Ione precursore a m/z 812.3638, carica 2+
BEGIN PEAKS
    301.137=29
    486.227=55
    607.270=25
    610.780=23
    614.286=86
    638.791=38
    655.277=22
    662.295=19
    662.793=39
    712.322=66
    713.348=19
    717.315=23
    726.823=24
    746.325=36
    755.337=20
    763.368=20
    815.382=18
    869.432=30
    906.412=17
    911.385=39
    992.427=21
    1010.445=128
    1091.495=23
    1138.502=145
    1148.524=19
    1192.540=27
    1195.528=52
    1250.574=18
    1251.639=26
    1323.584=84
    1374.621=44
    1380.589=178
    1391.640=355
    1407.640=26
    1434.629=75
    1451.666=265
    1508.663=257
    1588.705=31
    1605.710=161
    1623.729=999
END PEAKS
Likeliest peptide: MTPSGHNWVQGQGAGP
Est. probability: 99%
Could also be: -
PTMs: none
Theoretical neutral mass: 1622.7260 Da
Share of listed intensity explained: 74%
Backbone bonds with an ion: 8 of 15
Protein match: Elongation factor 3 (PDIGIT_LOCUS7130, A0A9W4UFS0)
Protein positions: 989-1004
Observed mass: 1622.713 Da
Peptide ends: one end was not made by the enzyme
Residues the ladder does not order: M1-T2, P3-W8, A14-G15
Marked peaks:
mz,ion
486.227,y6
614.286,y7
638.791,y13-H2O^2
662.295,b12^2
713.348,y8
717.315,b14-H2O^2
746.325,b15-NH3^2
911.385,b8
992.427,b9-H2O
1010.445,b9
1138.502,b10
1195.528,b11
1323.584,b12
1374.621,y14-NH3
1380.589,b13
1391.640,y14
1434.629,b14-NH3
1508.663,b15
1623.729,precursor

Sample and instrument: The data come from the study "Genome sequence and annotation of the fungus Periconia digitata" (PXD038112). Sample species: Periconia digitata. Conditions of this sample: strain: Y3 (CNCM I-4278); material: mycelium. The proteins were cleaved with trypsin. Acquisition was done on timsTOF Pro.